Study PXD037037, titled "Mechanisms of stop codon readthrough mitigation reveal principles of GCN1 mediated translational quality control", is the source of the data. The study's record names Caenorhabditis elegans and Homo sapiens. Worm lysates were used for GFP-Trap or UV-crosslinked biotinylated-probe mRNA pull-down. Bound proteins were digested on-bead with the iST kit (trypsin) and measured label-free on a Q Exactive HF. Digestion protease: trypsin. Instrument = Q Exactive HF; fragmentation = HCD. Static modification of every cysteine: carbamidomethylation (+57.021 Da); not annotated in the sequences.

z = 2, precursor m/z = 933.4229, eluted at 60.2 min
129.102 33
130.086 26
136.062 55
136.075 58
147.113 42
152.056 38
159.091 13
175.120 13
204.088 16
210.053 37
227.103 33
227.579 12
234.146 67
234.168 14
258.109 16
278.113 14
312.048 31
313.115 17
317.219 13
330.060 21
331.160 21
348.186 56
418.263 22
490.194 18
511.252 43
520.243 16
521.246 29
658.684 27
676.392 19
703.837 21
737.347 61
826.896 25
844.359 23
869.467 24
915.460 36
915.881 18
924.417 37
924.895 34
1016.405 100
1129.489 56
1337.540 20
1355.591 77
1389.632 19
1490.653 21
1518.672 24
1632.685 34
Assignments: 147.113 y1 +K, 234.146 y2 +S, 348.186 y3 +N, 511.252 y4 +Y, 737.347 y6 +PE, 703.837 y12^2, 844.359 b7, 1016.405 b9 +GD, 1129.489 b10 +L, 1355.591 b12 +PE, 1518.672 b13 +Y, 1632.685 b14 +N, 129.102 y1-18, 130.086 y1-17, 331.160 y3-17, 1389.632 y12-17, 313.115 b3-18, 1490.653 a13, 924.417 precursor-18^2, 924.895 precursor-17^2, 227.103 internal EP, 278.113 internal YN, 136.075 immonium Y
Top hit: ESNEPMRGDLPEYNSK - almost certain
Modified residues: none
Formula: C77H120N22O30S
Calculated mass: 1864.8261 Da
Mass error: +2.7 ppm
Bonds covered: 8 of 15
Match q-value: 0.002
Measured neutral mass: 1864.831 Da